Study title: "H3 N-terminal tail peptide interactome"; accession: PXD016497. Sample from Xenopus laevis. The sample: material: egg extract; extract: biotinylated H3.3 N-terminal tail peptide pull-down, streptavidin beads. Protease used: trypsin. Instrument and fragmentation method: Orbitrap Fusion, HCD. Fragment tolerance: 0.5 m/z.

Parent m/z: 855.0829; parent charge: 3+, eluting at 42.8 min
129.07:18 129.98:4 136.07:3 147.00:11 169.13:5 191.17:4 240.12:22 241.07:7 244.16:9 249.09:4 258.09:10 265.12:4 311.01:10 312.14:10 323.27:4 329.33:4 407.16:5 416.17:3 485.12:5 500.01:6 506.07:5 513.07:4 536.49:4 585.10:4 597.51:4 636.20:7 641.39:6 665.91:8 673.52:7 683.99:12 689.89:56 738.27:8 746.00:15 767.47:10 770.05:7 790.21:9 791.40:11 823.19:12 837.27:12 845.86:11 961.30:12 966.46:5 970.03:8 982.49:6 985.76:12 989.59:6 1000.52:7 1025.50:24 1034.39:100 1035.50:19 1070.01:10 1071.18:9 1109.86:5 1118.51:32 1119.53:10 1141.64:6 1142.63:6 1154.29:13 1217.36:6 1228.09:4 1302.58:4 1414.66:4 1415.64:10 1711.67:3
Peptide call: EQAPAPPNNTEPHQLNDYLMRK
Match confidence: highly likely, 90%
Elemental formula: C110H171N33O36S | Calculated mass: 2562.2285 Da | Error: -0.6 ppm | From protein: MGC68514 protein (tprg1.L, Q6P416) | Residues: 33-54 | Organism: Xenopus laevis | Neutral mass: 2562.227 Da | Order not fixed by the main ion series: E1-Q2, P7-N9, T10-E11, P12-R21
Explained peaks:
y1-H2O: 129.07
Y immonium: 136.07
y1: 147.00
b2-H2O: 240.12
b2: 258.09
b3-H2O: 311.01
b3-NH3: 312.14
b3: 329.33
y3-H2O: 416.17
y17^3: 689.89
y19^3: 746.00
y13^2: 823.19
y16^2: 985.76
y17^2: 1034.39
y18^2: 1070.01
y19^2: 1118.51
y11: 1414.66